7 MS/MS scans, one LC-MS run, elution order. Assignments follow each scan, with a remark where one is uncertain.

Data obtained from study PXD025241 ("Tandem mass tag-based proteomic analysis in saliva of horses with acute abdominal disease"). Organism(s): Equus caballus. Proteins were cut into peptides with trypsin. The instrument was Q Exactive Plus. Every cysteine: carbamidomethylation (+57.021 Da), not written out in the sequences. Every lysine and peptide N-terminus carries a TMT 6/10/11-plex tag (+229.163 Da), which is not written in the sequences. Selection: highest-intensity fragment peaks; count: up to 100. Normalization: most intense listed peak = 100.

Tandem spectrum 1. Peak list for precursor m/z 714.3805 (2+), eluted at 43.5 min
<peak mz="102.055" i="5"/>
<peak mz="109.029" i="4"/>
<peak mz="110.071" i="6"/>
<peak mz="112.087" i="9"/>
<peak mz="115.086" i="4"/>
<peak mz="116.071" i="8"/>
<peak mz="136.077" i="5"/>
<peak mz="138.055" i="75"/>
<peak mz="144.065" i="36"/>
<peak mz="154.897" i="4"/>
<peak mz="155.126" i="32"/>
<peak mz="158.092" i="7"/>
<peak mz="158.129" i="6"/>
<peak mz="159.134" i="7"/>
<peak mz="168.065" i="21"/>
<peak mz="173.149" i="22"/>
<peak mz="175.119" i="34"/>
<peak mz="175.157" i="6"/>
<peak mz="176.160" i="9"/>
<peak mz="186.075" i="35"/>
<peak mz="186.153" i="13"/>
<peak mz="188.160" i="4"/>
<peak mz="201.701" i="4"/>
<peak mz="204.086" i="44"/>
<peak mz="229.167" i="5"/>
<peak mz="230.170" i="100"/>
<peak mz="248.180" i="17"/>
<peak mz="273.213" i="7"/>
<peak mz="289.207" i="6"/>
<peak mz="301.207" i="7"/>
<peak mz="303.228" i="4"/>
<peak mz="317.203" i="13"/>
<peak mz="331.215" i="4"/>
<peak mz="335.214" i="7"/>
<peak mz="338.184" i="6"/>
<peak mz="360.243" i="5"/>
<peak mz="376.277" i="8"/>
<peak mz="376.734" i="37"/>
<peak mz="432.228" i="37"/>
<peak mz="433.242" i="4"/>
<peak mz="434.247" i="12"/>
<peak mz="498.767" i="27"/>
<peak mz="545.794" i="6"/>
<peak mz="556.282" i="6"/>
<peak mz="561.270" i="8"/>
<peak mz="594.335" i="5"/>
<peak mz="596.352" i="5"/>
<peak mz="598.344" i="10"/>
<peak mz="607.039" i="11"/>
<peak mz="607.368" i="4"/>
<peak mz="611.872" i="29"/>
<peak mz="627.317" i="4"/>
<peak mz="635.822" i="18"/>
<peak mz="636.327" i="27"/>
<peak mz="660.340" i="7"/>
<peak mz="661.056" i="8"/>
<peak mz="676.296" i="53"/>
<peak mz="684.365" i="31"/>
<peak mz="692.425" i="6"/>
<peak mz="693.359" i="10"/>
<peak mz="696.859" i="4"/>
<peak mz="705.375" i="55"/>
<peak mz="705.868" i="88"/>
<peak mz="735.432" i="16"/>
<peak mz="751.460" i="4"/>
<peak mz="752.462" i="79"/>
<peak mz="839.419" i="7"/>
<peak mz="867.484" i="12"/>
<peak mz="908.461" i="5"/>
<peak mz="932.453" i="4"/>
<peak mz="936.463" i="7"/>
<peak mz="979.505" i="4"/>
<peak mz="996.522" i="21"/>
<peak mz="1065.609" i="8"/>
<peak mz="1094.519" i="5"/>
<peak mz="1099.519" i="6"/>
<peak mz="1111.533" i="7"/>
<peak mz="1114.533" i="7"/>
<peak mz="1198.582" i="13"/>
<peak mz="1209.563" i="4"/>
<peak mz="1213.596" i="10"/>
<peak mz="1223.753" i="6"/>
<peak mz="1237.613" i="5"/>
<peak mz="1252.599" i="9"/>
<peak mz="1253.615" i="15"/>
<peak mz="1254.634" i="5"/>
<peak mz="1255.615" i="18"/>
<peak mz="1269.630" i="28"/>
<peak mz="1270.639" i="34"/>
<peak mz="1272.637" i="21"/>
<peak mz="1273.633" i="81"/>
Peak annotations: y1 175.119, y2 338.184, y4 752.462, y4++ 376.734, y5 867.484, y5++ 434.247, y6 996.522, y6++ 498.767, y7++ 556.282, b1 317.203, b2 432.228, b3 561.270, b4 676.296, b6++ 545.794, b7++ 627.317, y1-NH3 158.092, y4-NH3 735.432, y6-NH3 979.505, y7-NH3 1094.519, a1 289.207, parent-H2O++ 705.375, parent-NH3++ 705.868, immonium E 102.055, immonium R-NH3 112.087, immonium Y 136.077, cleaved tag 230.170
ID: SDEDGKYR [0.95]
PTMs: only the fixed ones; Calculated monoisotopic mass: 1426.7458 Da; Intensity explained: 42%; Neutral mass: 1426.746 Da; Residues whose order the peaks leave open: G5-K6

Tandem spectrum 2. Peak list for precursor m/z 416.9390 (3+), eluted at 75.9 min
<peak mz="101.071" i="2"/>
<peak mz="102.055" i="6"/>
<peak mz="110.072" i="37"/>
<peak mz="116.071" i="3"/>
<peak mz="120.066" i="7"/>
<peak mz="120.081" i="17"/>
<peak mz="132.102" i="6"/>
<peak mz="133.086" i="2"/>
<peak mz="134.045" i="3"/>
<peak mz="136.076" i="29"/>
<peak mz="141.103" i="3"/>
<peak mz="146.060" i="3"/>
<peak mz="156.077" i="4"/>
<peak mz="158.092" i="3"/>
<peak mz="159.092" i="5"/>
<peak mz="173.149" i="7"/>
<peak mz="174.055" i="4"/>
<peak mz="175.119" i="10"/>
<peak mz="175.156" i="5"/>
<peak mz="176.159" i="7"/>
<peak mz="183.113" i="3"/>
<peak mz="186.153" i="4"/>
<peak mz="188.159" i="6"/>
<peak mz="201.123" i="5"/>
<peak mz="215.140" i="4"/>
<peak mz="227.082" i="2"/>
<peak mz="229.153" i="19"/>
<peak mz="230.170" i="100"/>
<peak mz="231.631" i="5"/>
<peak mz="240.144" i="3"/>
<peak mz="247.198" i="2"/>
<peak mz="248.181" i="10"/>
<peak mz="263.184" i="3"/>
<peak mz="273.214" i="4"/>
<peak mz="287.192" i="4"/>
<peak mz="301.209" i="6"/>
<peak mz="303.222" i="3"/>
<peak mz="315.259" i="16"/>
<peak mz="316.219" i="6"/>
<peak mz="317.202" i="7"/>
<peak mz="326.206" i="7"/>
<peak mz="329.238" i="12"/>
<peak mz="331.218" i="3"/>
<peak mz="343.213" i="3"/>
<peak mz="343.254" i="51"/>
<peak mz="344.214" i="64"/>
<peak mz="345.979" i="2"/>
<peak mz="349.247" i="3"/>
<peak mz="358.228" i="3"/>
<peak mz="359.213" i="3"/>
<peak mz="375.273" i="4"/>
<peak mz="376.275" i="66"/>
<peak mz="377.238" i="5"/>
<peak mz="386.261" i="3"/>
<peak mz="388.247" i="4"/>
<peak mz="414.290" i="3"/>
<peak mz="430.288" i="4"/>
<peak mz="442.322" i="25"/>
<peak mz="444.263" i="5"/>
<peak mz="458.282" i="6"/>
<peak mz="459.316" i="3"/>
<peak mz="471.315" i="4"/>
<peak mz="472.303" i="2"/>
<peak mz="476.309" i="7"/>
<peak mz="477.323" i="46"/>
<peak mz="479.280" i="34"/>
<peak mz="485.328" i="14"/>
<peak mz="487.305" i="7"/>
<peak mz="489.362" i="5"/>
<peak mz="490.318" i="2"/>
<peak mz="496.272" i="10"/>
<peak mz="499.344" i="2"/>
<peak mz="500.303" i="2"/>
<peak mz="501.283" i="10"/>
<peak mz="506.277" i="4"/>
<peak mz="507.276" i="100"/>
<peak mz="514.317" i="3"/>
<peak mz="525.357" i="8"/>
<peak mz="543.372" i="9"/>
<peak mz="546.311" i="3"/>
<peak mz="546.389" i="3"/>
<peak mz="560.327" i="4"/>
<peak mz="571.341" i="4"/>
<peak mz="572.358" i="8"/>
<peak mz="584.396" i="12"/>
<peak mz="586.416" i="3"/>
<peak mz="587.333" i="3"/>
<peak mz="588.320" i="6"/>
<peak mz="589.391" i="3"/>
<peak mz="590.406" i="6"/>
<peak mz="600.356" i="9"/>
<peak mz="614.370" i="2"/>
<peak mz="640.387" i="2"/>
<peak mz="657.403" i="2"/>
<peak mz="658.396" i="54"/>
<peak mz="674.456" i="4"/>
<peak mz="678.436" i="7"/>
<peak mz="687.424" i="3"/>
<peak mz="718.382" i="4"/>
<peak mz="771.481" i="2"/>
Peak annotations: y1 376.275, y2 477.323, y3 590.406, b1 343.254, b2 442.322, b3 543.372, b4 658.396, b5 771.481, y2-H2O 459.316, y3-NH3++ 287.192, y4-H2O 687.424, y4-H2O++ 344.214, b3-H2O 525.357, b4-H2O 640.387, a1 315.259, cleaved tag 230.170
ID: IVTDLTK isolated at M+1 [0.50]; LVTDLTK isolated at M+1 [0.50]
Mass alone cannot separate the I and L versions.
Neutral mass: 1247.795 Da (M+1 peak)

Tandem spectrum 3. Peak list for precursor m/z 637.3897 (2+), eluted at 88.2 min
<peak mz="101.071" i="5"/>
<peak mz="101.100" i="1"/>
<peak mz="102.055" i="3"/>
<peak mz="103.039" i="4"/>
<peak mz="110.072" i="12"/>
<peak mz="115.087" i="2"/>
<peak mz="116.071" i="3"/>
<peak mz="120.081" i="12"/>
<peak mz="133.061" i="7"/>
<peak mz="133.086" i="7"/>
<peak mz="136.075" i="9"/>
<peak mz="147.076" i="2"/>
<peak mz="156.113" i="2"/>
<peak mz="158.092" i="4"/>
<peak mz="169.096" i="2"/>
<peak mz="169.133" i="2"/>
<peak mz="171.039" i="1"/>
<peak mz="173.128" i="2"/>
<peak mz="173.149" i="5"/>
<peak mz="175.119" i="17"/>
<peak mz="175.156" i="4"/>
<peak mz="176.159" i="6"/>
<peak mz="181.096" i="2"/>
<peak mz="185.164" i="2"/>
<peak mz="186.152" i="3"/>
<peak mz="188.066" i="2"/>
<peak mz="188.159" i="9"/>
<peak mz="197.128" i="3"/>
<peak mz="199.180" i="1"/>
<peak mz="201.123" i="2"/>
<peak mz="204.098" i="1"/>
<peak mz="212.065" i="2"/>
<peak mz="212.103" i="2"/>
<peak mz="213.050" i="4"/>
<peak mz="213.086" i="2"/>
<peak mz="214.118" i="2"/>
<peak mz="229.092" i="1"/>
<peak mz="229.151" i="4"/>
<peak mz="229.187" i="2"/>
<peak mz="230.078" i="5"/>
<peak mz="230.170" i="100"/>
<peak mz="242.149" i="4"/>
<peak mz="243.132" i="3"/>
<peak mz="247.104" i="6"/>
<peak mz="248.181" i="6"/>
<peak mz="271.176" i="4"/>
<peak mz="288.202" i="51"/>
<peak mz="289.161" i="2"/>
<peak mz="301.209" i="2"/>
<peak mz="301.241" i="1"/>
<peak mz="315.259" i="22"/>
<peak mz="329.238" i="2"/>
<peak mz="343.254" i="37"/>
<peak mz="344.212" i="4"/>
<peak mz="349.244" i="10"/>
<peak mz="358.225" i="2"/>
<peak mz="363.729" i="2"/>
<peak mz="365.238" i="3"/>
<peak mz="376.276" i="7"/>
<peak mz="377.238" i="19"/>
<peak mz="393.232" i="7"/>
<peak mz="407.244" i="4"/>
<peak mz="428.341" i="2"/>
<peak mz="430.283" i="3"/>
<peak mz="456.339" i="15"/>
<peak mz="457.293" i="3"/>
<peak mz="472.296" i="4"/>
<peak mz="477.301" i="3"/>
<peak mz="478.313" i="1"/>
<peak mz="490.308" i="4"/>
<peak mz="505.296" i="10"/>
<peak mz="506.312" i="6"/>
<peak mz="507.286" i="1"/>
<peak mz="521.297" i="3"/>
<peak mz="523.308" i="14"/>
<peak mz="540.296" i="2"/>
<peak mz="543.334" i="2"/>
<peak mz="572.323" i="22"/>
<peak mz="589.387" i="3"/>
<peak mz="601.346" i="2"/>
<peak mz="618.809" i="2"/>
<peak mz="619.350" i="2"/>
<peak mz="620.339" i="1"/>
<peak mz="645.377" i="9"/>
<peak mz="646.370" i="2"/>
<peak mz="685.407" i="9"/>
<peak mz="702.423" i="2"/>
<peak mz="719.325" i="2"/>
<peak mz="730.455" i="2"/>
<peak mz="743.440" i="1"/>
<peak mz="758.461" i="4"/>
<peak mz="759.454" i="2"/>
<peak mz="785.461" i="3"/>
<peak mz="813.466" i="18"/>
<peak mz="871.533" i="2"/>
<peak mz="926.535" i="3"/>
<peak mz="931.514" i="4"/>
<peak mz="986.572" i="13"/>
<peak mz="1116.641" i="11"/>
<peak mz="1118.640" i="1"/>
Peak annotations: y1 175.119, y2 288.202, y6 743.440, y8 931.514, b1 343.254, b2 430.283, b4 645.377, b5 758.461, b7 986.572, y1-NH3 158.092, y2-NH3 271.176, a1 315.259, cleaved tag 230.170
ID: ISTNILDLR [0.99]
PTMs: only the fixed ones; Calculated monoisotopic mass: 1272.7604 Da; Intensity explained: 42%; Neutral mass: 1272.765 Da; Residues whose order the peaks leave open: L6-D7

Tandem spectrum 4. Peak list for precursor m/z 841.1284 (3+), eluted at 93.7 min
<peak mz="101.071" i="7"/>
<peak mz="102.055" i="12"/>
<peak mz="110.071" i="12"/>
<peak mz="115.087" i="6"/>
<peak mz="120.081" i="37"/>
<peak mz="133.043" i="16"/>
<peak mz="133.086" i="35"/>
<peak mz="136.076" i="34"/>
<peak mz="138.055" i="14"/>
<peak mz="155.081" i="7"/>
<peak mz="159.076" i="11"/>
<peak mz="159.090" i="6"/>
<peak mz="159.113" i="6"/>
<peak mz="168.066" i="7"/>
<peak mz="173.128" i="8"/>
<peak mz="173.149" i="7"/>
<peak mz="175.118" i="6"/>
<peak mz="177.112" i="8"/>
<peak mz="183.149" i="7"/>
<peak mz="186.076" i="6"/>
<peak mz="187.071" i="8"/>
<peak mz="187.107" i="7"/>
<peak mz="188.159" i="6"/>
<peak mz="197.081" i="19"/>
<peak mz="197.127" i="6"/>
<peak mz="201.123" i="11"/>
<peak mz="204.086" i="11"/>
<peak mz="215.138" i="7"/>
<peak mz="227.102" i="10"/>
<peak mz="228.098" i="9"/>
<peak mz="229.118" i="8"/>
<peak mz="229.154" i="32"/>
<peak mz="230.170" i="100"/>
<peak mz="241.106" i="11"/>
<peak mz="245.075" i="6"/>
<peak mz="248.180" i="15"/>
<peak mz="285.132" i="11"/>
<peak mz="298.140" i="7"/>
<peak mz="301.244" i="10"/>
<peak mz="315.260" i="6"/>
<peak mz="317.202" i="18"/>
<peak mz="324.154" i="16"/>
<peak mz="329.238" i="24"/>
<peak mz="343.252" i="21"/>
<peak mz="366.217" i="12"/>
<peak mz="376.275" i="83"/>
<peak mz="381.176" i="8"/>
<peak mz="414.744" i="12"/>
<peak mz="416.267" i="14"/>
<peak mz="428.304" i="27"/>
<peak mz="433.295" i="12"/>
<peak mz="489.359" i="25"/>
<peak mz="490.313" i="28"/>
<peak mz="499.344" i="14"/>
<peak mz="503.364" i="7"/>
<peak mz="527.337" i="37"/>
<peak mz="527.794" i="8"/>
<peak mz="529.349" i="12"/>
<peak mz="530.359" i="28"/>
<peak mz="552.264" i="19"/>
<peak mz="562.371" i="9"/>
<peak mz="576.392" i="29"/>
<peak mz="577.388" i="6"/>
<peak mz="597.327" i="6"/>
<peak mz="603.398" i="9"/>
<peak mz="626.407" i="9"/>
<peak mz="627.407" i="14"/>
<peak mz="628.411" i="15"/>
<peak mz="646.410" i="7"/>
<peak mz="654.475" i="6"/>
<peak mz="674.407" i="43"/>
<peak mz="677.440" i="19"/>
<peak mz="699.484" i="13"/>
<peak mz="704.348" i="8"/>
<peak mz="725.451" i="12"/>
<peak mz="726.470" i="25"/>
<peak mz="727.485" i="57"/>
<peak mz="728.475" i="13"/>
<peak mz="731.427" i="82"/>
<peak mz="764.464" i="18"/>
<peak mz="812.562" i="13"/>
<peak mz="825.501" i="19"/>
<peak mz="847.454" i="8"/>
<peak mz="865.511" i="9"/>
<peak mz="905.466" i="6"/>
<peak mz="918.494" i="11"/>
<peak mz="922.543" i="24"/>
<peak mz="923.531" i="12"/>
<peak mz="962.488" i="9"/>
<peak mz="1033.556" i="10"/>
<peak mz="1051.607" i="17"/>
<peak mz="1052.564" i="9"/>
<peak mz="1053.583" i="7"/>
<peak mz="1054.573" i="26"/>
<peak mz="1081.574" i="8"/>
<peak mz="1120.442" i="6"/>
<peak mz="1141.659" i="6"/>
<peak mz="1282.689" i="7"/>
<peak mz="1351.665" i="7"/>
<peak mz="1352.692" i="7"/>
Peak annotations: y1 376.275, y2 489.359, y3 576.392, y4 677.440, y5 764.464, y6 865.511, y7 922.543, y11 1352.692, b1 317.202, b3 527.337, b4 674.407, b5 731.427, b8 1054.573, b10 1282.689, y8-H2O 1033.556, a3 499.344, a4 646.410, int PPE 324.154, int GPPE 381.176, int PPEID 552.264, immonium E 102.055, immonium F 120.081, cleaved tag 230.170
ID: SPIFGPPEIDSVEGTSTSIK isolated at M+2 [0.99]
PTMs: only the fixed ones; Calculated monoisotopic mass: 2518.3572 Da; Intensity explained: 41%; Protein: Polymeric immunoglobulin receptor (PIGR, A0A9L0T780); Position in protein: 120-139; Neutral mass: 2520.363 Da (M+2 peak); Residues whose order the peaks leave open: P2-I3, P6-E8, S11-E13

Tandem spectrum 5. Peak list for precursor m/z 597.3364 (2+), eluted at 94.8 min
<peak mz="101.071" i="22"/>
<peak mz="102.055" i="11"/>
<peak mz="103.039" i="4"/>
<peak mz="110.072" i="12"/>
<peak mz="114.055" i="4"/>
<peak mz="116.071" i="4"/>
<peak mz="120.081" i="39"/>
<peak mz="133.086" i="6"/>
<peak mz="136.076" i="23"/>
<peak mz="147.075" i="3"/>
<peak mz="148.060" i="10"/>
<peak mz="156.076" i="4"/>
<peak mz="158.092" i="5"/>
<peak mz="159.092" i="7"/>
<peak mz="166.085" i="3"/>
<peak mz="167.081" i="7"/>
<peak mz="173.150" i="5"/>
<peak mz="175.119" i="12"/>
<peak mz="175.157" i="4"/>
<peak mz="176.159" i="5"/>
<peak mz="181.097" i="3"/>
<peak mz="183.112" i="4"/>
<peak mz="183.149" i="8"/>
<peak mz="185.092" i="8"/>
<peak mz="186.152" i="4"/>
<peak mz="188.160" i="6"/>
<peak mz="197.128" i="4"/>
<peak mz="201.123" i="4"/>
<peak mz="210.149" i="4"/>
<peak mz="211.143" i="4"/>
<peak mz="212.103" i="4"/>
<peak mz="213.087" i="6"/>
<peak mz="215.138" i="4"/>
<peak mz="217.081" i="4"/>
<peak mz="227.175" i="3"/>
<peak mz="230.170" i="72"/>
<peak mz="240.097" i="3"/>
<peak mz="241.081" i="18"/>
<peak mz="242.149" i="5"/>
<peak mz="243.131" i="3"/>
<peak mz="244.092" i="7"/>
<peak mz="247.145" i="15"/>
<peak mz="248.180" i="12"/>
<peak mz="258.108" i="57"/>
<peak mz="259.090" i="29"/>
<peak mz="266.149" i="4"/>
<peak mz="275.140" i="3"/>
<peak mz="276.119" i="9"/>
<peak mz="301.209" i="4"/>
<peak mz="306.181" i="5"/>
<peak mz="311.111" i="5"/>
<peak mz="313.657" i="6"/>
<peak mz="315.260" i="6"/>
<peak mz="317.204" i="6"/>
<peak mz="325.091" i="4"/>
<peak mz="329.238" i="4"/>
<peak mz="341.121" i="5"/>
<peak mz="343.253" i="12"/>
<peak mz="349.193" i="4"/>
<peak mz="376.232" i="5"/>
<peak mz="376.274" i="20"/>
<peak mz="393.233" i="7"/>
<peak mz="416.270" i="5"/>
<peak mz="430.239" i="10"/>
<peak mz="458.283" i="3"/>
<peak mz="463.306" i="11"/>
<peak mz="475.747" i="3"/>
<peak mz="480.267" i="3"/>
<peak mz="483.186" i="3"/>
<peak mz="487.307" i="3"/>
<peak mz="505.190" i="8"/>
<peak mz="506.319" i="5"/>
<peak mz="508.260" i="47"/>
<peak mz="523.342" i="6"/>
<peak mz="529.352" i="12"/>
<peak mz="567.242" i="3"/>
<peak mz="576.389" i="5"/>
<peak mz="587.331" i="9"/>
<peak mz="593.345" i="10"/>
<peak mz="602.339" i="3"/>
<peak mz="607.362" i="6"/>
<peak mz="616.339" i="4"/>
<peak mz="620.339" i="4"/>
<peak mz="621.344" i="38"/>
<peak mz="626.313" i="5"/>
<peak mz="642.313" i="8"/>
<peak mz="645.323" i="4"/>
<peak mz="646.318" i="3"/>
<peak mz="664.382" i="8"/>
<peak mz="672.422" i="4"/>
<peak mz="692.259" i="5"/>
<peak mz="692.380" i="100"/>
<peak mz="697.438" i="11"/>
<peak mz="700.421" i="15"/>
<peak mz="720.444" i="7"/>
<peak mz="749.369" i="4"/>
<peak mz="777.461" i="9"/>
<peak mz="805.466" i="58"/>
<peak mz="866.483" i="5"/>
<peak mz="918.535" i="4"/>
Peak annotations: y1 148.060, y2 276.119, b1 393.233, b2 508.260, b3 621.344, b4 692.380, b5 805.466, y2-H2O 258.108, y2-NH3 259.090, a2 480.267, a3 593.345, a4 664.382, immonium Q 101.071, immonium E 102.055, immonium Y 136.076, cleaved tag 230.170
ID: YDIALIQE [0.99]
PTMs: only the fixed ones; Calculated monoisotopic mass: 1192.6542 Da; Intensity explained: 48%; Protein: Deoxyribonuclease-1 (DNASE1, Q4AEE3); Position in protein: 54-61; Neutral mass: 1192.658 Da; Residues whose order the peaks leave open: none

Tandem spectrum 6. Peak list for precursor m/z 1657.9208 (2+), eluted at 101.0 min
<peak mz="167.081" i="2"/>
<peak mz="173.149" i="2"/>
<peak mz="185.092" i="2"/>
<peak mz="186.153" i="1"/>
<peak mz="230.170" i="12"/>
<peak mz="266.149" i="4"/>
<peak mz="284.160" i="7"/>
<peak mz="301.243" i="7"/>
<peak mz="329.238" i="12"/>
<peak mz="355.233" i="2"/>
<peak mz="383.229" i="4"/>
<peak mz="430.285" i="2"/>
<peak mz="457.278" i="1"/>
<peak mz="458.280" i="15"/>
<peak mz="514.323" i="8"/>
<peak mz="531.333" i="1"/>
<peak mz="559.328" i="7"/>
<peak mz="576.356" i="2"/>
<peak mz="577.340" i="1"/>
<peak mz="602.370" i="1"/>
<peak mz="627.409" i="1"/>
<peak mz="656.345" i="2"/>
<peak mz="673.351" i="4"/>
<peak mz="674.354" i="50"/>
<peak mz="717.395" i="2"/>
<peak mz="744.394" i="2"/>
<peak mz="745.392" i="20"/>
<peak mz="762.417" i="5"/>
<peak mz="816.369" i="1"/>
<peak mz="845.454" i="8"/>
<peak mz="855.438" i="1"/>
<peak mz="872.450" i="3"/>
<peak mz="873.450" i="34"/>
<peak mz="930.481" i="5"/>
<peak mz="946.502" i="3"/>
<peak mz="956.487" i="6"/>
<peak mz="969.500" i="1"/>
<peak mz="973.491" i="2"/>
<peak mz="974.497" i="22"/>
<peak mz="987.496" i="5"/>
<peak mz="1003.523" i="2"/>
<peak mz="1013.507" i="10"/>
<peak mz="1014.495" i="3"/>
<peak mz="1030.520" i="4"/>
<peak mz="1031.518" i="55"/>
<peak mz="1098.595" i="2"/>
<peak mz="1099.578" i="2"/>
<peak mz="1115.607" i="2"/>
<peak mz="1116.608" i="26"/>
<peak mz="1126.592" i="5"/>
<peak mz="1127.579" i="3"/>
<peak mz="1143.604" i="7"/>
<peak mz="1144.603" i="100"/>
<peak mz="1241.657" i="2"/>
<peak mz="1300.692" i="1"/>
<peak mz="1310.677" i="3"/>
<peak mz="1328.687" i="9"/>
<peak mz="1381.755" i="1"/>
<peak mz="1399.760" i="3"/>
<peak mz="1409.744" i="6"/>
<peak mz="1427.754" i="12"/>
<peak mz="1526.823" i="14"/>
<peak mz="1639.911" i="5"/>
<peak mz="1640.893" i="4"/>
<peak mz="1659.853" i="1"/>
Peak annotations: y8 873.450, y9 974.497, b3 559.328, b4 674.354, y8-H2O 855.438, y9-H2O 956.487, b4-H2O 656.345, a3 531.333, int KQCA 717.395, cleaved tag 230.170
ID: SEIDHVKKQCANLQTAIADAEQR isolated at M+2 [0.45]
Neutral mass: 3313.827 Da (M+2 peak)

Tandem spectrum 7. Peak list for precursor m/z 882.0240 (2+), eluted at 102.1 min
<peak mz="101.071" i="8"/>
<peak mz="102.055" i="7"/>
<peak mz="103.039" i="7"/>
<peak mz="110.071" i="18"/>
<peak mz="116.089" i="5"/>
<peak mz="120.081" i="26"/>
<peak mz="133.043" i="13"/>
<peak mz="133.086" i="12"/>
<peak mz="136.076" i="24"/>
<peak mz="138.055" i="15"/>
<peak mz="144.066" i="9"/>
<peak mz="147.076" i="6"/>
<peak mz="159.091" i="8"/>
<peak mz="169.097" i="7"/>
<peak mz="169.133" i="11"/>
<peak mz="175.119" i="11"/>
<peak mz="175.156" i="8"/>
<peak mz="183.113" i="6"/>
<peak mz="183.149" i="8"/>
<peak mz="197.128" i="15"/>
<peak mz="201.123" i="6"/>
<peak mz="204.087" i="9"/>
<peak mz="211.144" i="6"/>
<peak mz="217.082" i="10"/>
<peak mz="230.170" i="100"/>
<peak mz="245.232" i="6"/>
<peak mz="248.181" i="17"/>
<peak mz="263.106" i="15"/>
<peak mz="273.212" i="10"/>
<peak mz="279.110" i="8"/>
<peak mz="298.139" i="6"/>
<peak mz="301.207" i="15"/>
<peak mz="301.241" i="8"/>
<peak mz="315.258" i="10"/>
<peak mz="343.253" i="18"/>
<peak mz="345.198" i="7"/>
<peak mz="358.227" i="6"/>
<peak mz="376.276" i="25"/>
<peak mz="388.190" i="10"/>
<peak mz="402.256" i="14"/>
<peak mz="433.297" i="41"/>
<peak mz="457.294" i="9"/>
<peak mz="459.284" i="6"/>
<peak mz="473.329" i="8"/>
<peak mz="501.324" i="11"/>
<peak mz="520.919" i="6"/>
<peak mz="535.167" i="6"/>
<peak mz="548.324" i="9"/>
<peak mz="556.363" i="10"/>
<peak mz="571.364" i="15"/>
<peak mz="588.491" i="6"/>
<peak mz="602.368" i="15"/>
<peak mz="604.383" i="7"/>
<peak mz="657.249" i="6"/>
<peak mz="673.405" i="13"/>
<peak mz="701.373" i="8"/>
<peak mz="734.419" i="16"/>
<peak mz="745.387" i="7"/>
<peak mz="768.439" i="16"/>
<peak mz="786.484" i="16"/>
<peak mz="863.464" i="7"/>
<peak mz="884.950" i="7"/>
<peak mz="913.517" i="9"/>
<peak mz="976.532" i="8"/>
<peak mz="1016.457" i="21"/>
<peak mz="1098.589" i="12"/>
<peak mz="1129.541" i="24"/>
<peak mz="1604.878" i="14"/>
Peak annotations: y1 376.276, y2 433.297, y3 548.324, y5 734.419, y6 863.464, y7 976.532, b1 301.207, b2 402.256, b3 501.324, b4 602.368, b5 673.405, b6 786.484, a1 273.212, a3 473.329, immonium E 102.055, cleaved tag 230.170
ID: ATVTALIESVDGK isolated at M+1 [0.99]
PTMs: only the fixed ones; Calculated monoisotopic mass: 1761.0290 Da; Intensity explained: 36%; Neutral mass: 1762.033 Da (M+1 peak); Residues whose order the peaks leave open: S9-V10